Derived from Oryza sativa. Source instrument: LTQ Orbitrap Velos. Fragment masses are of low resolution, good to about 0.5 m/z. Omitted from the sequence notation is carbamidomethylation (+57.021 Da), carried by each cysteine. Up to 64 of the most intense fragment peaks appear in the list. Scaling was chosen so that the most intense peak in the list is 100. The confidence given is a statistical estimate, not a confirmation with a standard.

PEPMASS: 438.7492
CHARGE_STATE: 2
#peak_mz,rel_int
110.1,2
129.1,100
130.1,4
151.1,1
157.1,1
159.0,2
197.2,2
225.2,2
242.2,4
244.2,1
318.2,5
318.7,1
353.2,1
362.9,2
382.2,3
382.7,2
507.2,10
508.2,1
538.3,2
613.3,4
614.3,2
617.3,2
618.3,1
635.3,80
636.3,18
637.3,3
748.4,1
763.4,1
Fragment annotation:
mz,ion
129.1,y1-H2O
635.3,y5
636.3,y5 M+1
318.2,y5(2+)
242.2,b2
538.3,y4
225.2,b2-NH3
Proposed peptides:
1. KIPT(+79.97)IPK (secure)
Chemical formula: C38H70N9O12P
Neutral mass: 875.484 Da